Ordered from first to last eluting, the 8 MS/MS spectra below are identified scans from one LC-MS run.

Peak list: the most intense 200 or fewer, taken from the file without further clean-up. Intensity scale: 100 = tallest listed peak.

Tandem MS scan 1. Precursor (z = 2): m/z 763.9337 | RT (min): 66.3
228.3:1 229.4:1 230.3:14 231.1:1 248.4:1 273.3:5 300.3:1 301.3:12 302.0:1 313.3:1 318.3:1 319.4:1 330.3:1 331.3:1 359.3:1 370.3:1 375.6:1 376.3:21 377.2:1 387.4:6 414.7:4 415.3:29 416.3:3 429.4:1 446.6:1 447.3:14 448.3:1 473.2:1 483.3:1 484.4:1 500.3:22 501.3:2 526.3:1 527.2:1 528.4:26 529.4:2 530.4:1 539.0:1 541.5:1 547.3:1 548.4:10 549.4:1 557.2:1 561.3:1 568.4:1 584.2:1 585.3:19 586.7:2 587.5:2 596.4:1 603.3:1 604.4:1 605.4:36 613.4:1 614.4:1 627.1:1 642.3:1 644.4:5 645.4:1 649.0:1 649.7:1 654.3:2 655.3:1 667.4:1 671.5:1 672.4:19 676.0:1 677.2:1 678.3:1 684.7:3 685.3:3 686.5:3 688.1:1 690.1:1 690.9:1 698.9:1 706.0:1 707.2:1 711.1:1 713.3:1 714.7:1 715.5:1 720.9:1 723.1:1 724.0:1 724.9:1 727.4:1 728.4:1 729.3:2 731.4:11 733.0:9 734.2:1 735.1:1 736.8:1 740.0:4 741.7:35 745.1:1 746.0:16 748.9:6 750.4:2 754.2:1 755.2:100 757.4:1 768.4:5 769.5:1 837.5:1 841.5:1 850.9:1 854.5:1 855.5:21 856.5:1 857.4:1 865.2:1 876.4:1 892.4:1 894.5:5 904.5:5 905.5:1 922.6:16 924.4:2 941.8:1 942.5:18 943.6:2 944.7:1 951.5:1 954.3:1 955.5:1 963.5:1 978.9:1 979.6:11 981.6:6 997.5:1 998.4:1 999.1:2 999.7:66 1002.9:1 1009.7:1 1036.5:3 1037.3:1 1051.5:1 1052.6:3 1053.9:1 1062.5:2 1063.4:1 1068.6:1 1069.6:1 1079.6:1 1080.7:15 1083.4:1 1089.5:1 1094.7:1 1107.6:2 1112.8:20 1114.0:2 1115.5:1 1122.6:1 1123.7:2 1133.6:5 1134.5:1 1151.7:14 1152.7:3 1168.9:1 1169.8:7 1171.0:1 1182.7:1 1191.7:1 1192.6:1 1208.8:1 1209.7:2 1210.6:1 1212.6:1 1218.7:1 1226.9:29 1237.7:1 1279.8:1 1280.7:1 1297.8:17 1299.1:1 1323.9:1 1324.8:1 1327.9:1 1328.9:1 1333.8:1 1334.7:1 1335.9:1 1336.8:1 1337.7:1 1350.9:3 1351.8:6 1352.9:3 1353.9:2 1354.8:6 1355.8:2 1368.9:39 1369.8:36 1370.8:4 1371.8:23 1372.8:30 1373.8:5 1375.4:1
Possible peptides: {"(tmt)-ANLGSSYGTAK(tmt)": "confident, 99%"}
Peak labels: y1 = 376.3; y2 = 447.3; y3 = 548.4; y4 = 605.4; y5 = 768.4; y6 = 855.5; y7 = 942.5; y8 = 999.7; y9 = 1112.8; b1 = 301.3; b2 = 415.3; b3 = 528.4; b4 = 585.3; b5 = 672.4; b7 = 922.6; b8 = 979.6; b9 = 1080.7; b10 = 1151.7; y5-H2O = 750.4; y7-H2O = 924.4; y8-H2O = 981.6; y10-NH3 = 1209.7; b7-H2O = 904.5; b10-H2O = 1133.6; a1 = 273.3; a2 = 387.4; a5 = 644.4; a7 = 894.5; a9 = 1052.6; a10 = 1123.7; a3 or y8^2+ = 500.3; precursor-H2O^2+ = 755.2; y1 iso1 = 377.2; b2 iso1 = 416.3; y2 iso1 = 448.3; b3 iso1 = 529.4; y3 iso1 = 549.4; y5 iso1 = 769.5; y6 iso1 = 856.5; y7 iso1 = 943.6; b10-H2O iso1 = 1134.5; b10 iso1 = 1152.7; y10-NH3 iso1 = 1210.6

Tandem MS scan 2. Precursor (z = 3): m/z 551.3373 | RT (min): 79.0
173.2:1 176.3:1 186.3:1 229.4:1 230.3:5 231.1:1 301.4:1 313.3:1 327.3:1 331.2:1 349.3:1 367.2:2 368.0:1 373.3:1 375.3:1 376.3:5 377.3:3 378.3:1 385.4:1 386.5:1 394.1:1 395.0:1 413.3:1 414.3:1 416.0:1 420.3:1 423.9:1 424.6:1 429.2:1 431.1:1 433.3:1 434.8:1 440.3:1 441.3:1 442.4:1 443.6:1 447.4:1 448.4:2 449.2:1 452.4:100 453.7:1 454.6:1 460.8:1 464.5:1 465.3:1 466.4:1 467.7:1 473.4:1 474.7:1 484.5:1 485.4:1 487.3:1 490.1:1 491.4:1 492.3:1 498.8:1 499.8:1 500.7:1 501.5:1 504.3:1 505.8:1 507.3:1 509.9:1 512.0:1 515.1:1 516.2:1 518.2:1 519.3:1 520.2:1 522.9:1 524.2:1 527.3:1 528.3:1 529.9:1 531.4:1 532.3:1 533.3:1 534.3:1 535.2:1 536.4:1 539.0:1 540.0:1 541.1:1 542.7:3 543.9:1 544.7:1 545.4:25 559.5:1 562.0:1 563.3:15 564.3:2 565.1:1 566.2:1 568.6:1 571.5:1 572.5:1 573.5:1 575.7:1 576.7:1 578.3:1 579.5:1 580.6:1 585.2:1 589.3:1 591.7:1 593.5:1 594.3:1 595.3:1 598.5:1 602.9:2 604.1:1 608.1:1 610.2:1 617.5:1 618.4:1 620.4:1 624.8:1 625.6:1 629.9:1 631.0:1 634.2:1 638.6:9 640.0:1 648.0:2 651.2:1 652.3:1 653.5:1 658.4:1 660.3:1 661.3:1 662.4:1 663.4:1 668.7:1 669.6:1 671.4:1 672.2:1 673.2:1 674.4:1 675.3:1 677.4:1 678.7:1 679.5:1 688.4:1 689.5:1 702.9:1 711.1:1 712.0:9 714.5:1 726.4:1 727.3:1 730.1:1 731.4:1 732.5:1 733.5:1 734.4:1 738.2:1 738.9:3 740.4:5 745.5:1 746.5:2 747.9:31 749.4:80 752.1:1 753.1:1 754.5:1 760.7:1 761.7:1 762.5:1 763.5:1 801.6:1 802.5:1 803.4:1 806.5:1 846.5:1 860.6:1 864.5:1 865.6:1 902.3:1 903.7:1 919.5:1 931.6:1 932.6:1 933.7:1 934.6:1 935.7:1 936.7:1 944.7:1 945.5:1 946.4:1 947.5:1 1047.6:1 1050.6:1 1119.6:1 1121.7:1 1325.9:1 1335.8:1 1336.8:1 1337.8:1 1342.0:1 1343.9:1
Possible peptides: {"(tmt)-FADADGLK(tmt)K(tmt)": "confident, 99%"}
Peak labels: y1 = 376.3; y4^2+ = 452.4; y7^2+ = 602.9; y8^2+ = 638.6; b1 = 377.3; b3 = 563.3; b5 = 749.4; b1 iso1 = 378.3; b3 iso1 = 564.3

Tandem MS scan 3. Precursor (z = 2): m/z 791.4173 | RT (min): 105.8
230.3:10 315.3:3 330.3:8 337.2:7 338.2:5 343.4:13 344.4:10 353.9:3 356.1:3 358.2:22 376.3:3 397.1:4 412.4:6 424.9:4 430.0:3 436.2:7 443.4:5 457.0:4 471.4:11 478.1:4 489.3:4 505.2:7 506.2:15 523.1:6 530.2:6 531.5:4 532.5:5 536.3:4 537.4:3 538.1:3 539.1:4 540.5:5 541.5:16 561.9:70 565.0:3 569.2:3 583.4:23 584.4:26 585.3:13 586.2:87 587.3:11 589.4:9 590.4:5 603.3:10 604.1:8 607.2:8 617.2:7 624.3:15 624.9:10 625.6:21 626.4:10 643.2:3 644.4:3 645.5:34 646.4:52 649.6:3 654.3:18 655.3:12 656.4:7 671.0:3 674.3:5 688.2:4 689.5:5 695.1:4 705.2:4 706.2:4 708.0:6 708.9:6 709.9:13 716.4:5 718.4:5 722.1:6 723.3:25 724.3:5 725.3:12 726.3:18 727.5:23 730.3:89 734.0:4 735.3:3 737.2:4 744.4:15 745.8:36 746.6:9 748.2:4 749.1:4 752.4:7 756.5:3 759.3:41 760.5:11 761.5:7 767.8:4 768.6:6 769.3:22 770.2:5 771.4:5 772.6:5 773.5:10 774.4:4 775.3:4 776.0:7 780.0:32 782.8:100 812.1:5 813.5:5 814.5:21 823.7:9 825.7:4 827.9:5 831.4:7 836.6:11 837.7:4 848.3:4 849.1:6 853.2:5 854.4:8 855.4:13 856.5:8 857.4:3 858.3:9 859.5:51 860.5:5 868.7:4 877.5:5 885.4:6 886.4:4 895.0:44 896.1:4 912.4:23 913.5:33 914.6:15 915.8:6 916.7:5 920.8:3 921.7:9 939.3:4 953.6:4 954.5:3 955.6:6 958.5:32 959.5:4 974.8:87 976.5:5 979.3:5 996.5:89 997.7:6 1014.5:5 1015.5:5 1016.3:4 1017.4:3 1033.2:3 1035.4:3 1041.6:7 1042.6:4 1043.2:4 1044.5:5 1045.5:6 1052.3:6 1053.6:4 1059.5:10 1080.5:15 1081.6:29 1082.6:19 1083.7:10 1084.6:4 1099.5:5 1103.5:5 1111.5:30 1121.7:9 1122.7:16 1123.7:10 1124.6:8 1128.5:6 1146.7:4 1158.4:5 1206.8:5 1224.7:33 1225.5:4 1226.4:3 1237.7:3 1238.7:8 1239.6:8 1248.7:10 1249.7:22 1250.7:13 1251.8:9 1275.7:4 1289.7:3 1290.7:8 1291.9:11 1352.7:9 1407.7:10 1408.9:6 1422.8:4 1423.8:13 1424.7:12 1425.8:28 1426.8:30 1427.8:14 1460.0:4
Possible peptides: {"(tmt)-QLN(deam)C(cam)IVTSFNR": "confident, 99%"}
Peak labels: y3 = 436.2; y5 = 624.3; y6 = 723.3; y7 = 836.6; y8 = 996.5; y9 = 1111.5; y10 = 1224.7; b1 = 358.2; b2 = 471.4; b3 = 586.2; b5 = 859.5; b6 = 958.5; b7 = 1059.5; b8 = 1146.7; b10 = 1407.7; y4-H2O = 505.2; y5-NH3 = 607.2; b7-H2O = 1041.6; b9-H2O = 1275.7; a1 = 330.3; a2 = 443.4; a4 = 718.4; precursor-H2O^2+ = 782.8; b3 iso1 = 587.3; y6 iso1 = 724.3; y7 iso1 = 837.7; b5 iso1 = 860.5; b6 iso1 = 959.5; y8 iso1 = 997.7; y10 iso1 = 1225.5; b10 iso1 = 1408.9

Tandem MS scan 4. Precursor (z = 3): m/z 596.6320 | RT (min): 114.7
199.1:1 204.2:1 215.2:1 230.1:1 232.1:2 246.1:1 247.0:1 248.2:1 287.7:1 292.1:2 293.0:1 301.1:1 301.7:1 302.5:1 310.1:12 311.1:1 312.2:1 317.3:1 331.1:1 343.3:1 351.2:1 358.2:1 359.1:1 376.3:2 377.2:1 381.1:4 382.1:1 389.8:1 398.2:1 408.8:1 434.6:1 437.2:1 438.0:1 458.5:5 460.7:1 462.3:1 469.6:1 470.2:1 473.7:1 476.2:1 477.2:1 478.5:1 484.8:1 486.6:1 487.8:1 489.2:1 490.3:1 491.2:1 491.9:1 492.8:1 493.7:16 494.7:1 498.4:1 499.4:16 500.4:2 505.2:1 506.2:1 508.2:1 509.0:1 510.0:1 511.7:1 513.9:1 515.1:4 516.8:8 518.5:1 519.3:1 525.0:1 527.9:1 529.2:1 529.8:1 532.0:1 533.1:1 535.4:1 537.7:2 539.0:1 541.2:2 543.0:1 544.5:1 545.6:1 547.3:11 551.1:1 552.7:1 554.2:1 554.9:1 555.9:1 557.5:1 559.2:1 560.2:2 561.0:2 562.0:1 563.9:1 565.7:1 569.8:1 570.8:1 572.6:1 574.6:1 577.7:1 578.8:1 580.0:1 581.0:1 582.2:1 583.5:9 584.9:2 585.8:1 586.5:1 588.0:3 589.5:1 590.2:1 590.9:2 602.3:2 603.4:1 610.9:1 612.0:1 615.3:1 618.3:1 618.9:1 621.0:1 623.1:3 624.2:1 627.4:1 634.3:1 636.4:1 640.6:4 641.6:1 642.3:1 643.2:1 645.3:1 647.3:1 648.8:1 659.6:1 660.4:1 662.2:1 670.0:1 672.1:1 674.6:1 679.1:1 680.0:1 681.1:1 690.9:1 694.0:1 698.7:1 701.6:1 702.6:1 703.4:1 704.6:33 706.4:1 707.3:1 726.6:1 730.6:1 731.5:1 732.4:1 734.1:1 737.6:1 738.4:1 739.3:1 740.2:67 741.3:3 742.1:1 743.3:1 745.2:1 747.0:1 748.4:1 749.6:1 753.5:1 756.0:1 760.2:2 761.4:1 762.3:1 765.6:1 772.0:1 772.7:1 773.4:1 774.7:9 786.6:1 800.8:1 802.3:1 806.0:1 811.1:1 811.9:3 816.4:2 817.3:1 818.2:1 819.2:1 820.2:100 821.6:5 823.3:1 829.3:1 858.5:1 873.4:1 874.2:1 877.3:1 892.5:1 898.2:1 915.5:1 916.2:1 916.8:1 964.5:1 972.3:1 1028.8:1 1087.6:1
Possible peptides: {"(tmt)-QMIVDVIHGGQAC(cam)M": "confident, 99%"}
Peak labels: y2 = 310.1; y3 = 381.1; y6 = 623.1; b6^2+ = 458.5; b7^2+ = 515.1; b8^2+ = 583.5; b10^2+ = 640.6; b11^2+ = 704.6; b12^2+ = 740.2; b13^2+ = 820.2; y3 iso1 = 382.1; y6 iso1 = 624.2

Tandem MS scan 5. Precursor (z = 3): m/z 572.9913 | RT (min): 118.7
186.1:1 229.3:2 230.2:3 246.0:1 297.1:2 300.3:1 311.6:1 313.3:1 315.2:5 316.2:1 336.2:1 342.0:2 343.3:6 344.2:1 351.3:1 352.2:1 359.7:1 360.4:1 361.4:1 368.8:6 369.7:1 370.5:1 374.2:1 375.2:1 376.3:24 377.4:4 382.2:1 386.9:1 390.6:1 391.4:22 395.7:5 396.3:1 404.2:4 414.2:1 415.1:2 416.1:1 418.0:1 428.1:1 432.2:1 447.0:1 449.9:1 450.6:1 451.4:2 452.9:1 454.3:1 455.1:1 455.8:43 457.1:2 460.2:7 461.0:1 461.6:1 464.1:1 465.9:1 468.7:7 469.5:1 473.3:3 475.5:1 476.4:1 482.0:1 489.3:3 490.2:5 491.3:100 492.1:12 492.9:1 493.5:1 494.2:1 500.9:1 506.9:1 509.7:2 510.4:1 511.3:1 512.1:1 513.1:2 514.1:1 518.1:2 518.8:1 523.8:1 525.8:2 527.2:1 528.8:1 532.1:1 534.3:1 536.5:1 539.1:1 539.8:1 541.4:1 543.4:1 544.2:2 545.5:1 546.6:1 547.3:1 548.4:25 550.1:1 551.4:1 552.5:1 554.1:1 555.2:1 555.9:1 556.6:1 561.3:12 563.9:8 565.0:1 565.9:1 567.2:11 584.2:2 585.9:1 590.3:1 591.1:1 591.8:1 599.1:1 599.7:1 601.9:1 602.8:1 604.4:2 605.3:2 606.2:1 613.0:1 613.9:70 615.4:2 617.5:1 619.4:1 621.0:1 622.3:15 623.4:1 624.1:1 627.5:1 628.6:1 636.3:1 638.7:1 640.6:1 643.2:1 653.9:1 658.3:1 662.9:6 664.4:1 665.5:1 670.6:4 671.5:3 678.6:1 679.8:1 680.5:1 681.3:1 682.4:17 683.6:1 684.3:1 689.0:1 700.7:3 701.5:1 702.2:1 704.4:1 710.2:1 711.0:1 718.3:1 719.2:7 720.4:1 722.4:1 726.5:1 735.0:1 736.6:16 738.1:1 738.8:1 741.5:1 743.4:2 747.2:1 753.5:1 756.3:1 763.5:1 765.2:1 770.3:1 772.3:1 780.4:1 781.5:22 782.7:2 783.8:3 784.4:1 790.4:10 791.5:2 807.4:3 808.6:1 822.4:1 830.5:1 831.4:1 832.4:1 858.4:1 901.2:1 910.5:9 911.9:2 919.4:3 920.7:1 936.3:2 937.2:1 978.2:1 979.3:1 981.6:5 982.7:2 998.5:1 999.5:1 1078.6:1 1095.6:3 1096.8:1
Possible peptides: {"(tmt)-IPELVQ(deam)ANMDK(tmt)": "confident, 99%"}
Peak labels: y1 = 376.3; y2 = 491.3; y3 = 622.3; y4^2+ = 368.8; y5 = 807.4; y5^2+ = 404.2; y6 = 936.3; y6^2+ = 468.7; b1 = 343.3; b4 = 682.4; b5 = 781.5; b5^2+ = 391.4; b6 = 910.5; b6^2+ = 455.8; b7 = 981.6; b8 = 1095.6; b8^2+ = 548.4; b9^2+ = 613.9; y2-H2O = 473.3; y4-NH3 = 719.2; y5-NH3 = 790.4; y6-NH3 = 919.4; a1 = 315.2; precursor-H2O^3+ = 567.2; y1 iso1 = 377.4; y2 iso1 = 492.1; y3 iso1 = 623.4; b4 iso1 = 683.6; y4-NH3 iso1 = 720.4; b5 iso1 = 782.7; y5-NH3 iso1 = 791.5; y5 iso1 = 808.6; y6 iso1 = 937.2; b7 iso1 = 982.7; b8 iso1 = 1096.8

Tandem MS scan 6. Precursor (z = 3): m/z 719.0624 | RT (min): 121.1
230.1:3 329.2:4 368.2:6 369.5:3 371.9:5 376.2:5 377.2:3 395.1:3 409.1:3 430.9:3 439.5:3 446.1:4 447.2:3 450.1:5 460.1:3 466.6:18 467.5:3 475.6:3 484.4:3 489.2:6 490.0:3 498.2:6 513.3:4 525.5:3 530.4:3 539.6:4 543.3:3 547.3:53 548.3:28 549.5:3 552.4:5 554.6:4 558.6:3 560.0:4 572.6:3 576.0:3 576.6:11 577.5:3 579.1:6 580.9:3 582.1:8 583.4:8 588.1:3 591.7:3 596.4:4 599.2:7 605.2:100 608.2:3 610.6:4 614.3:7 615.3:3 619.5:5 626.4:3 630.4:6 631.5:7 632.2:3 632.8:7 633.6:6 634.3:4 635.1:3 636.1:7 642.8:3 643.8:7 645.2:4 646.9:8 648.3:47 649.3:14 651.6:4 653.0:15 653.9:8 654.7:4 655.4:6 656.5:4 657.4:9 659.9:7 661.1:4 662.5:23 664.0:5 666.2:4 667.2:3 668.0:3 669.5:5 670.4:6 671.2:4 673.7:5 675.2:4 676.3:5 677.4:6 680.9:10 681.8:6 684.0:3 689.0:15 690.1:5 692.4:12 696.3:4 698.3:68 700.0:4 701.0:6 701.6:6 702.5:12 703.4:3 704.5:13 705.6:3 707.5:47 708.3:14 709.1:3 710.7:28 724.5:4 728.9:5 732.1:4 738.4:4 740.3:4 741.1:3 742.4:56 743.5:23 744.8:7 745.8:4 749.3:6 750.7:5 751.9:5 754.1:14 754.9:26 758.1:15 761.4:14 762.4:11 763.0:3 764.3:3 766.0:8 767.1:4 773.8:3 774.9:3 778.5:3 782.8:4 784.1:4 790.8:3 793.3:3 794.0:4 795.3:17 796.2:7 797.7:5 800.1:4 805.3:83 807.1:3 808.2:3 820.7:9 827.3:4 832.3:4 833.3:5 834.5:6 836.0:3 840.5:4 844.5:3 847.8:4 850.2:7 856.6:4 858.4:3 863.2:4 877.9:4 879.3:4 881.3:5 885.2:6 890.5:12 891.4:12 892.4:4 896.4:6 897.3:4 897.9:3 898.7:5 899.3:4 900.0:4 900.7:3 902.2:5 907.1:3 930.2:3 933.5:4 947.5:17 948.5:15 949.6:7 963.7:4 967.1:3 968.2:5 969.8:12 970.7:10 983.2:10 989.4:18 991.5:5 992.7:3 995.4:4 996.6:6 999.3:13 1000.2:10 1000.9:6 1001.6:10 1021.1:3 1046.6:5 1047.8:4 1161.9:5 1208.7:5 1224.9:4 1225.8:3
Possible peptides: {"(tmt)-ELAAQPGVNVN(deam)ALTPQFR": "probable, 95%"}
Peak labels: y4 = 547.3; y5 = 648.3; y6 = 761.4; y8 = 947.5; y9 = 1046.6; y13^2+ = 707.5; b3 = 543.3; b4 = 614.3; b5 = 742.4; b7 = 896.4; b10 = 1208.7; b10^2+ = 605.2; b11^2+ = 662.5; b12^2+ = 698.3; b13^2+ = 754.9; b14^2+ = 805.3; b12-H2O^2+ = 689.0; b4 iso1 = 615.3; y5 iso1 = 649.3; b5 iso1 = 743.5; b7 iso1 = 897.3

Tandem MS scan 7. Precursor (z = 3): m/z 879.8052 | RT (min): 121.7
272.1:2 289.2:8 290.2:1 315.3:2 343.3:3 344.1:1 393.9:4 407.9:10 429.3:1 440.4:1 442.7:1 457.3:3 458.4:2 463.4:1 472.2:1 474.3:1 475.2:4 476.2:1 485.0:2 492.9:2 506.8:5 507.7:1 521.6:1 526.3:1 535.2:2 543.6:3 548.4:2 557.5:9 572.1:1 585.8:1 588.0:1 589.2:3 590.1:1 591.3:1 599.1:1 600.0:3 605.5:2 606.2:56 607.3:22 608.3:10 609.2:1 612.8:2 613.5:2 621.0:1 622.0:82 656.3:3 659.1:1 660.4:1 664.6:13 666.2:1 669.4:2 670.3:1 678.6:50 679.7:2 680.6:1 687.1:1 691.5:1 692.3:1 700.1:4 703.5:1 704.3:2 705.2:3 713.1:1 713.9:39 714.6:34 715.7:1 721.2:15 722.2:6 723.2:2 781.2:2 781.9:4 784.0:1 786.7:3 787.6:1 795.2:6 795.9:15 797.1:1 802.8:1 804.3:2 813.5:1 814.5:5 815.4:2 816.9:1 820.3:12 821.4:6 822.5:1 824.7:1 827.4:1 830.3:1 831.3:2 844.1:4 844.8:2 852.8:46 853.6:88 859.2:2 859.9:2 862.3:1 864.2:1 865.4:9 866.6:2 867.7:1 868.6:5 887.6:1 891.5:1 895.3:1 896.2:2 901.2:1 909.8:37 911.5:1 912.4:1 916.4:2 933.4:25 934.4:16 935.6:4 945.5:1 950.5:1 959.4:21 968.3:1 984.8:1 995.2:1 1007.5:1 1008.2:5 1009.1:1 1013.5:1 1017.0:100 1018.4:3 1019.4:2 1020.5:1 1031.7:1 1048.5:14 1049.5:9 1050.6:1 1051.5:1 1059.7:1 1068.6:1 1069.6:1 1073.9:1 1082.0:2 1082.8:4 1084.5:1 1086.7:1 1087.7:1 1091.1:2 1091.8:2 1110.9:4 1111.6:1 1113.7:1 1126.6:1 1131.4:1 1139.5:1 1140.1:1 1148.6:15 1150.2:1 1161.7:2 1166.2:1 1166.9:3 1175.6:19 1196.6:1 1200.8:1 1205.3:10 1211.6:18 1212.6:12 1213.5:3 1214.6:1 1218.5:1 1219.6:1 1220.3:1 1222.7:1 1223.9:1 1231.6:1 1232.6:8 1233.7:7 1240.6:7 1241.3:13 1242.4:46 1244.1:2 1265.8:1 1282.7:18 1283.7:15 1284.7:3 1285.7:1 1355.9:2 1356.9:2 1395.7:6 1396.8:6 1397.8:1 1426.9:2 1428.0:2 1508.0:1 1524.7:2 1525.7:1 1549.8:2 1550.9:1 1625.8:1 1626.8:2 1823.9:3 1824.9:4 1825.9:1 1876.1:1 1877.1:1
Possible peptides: {"(tmt)-INK(tmt)PTTQ(deam)IAYDLVDMGENR": "confident, 98%"}
Peak labels: y2 = 289.2; y4 = 475.2; y5 = 606.2; y6 = 721.2; y7 = 820.3; y8 = 933.4; y9 = 1048.5; y10 = 1211.6; y11 = 1282.7; y12 = 1395.7; y16 = 1823.9; b1 = 343.3; b2 = 457.3; b3 = 814.5; b3^2+ = 407.9; b5^2+ = 506.8; b6^2+ = 557.5; b7^2+ = 622.0; b8^2+ = 678.6; b9 = 1426.9; b9^2+ = 713.9; b10^2+ = 795.9; b11^2+ = 852.8; b12^2+ = 909.8; b13^2+ = 959.4; b14^2+ = 1017.0; b16^2+ = 1110.9; y2-NH3 = 272.1; y5-NH3 = 589.2; y4 iso1 = 476.2; y5-NH3 iso1 = 590.1; y5 iso1 = 607.3; y6 iso1 = 722.2; b3 iso1 = 815.4; y7 iso1 = 821.4; y8 iso1 = 934.4; y9 iso1 = 1049.5; y10 iso1 = 1212.6; y11 iso1 = 1283.7; y12 iso1 = 1396.8; b9 iso1 = 1428.0

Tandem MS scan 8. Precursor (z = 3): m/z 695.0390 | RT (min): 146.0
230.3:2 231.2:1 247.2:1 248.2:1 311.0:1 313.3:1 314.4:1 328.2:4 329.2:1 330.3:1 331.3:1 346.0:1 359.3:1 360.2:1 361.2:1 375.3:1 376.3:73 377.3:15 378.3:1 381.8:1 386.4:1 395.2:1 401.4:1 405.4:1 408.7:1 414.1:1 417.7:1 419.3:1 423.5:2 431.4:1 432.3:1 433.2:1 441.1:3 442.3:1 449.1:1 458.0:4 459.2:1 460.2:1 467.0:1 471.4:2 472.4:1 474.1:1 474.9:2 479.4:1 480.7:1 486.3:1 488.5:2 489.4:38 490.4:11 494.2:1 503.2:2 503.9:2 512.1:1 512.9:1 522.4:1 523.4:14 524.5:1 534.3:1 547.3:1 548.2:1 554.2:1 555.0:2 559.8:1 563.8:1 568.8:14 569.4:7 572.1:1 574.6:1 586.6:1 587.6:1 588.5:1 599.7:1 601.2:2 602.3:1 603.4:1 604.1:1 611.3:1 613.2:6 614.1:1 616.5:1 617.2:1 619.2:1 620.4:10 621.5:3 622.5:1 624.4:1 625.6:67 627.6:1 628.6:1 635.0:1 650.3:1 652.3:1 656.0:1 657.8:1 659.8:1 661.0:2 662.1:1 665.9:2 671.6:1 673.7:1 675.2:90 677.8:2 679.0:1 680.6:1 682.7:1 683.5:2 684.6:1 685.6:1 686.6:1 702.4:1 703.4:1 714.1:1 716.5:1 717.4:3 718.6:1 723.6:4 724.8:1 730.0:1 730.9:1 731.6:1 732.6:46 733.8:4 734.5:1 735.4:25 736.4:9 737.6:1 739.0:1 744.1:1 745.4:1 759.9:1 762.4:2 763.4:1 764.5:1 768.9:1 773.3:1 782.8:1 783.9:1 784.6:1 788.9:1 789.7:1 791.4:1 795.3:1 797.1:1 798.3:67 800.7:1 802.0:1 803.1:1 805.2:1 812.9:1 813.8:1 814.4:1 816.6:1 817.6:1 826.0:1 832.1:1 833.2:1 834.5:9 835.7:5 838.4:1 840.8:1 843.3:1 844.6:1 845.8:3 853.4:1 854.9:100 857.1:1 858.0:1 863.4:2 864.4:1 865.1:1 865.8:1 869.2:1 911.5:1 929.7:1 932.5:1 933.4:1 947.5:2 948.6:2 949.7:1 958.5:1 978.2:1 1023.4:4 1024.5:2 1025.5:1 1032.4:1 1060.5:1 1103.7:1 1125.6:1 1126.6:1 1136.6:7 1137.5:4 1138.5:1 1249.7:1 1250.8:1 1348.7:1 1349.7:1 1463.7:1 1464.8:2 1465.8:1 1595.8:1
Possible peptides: {"(tmt)-MAN(deam)GGTTC(cam)ILVDMLK(tmt)": "probable, 90%"}
Peak labels: y1 = 376.3; y2 = 489.4; y3 = 620.4; y4 = 735.4; y5 = 834.5; y6 = 947.5; b7 = 863.4; b8 = 1023.4; b9 = 1136.6; b9^2+ = 568.8; b10^2+ = 625.6; b11^2+ = 675.2; b12^2+ = 732.6; b13^2+ = 798.3; b14^2+ = 854.9; y4-H2O = 717.4; b8-H2O^2+ = 503.2; b11-H2O^2+ = 665.9; b12-H2O^2+ = 723.6; y1 iso1 = 377.3; y2 iso1 = 490.4; y3 iso1 = 621.5; y4-H2O iso1 = 718.6; y4 iso1 = 736.4; y5 iso1 = 835.7; b7 iso1 = 864.4; b8 iso1 = 1024.5; b9 iso1 = 1137.5

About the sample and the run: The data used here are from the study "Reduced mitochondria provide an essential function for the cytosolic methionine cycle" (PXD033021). This sample is of Paratrimastix pyriformis origin. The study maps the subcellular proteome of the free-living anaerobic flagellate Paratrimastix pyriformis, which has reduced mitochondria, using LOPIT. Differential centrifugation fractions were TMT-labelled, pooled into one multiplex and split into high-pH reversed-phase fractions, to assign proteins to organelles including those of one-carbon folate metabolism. Experimental condition: material: cells; tmt channels: differential centrifugation subcellular fractions (LOPIT). The protease used was trypsin. Acquisition details: instrument Orbitrap Fusion, fragmentation CID. Fragment tolerance: 0.5 m/z.